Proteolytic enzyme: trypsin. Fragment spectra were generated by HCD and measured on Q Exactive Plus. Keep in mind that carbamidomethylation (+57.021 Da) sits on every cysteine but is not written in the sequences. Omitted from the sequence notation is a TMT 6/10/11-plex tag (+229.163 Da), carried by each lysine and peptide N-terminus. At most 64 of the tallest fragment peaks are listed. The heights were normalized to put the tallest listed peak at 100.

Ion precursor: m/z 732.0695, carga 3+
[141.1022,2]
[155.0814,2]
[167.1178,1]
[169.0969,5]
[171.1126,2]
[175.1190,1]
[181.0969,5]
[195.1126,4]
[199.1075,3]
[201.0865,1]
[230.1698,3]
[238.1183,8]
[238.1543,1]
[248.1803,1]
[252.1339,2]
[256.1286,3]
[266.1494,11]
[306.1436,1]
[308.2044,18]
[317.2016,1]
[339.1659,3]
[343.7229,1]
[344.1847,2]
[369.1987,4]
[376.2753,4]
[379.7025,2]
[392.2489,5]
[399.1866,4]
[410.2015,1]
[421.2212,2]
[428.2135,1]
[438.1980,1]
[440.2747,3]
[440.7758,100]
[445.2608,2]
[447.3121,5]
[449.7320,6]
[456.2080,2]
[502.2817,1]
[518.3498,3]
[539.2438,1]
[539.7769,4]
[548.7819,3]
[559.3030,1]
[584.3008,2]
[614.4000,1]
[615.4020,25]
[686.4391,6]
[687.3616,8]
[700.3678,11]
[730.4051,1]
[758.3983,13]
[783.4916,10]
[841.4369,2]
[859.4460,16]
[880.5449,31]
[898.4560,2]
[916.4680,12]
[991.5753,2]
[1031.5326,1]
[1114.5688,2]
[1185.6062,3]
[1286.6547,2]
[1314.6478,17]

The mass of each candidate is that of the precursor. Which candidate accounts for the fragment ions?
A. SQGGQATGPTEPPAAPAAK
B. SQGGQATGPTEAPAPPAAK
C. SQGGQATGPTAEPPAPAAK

C: SQGGQATGPTAEPPAPAAK.

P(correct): 0.99
Peaks accounted for: 141.1022 is internal PA-CO | 155.0814 is internal GP | 167.1178 is internal PP-CO | 169.0969 is internal PA | 171.1126 is internal PT-CO | 181.0969 is internal PT-H2O | 195.1126 is internal PP | 199.1075 is internal PT | 201.0865 is internal AE | 230.1698 is whole tag | 238.1183 is internal TGP-H2O | 256.1286 is internal TGP | 266.1494 is internal PPA | 308.2044 is y4++ | 317.2016 is b1 | 343.7229 is y5++ | 376.2753 is y1 | 392.2489 is y6++ | 399.1866 is internal PTAE | 440.7758 is y7++ | 445.2608 is b2 | 447.3121 is y2 | 502.2817 is b3 | 518.3498 is y3 | 559.3030 is b4 | 615.4020 is y4 | 686.4391 is y5 | 687.3616 is b5 | 730.4051 is a6 | 758.3983 is b6 | 783.4916 is y6 | 841.4369 is b7-H2O | 859.4460 is b7 | 880.5449 is y7 | 898.4560 is b8-H2O | 916.4680 is b8 | 991.5753 is y8-H2O | 1114.5688 is b10 | 1185.6062 is b11 | 1286.6547 is a12 | 1314.6478 is b12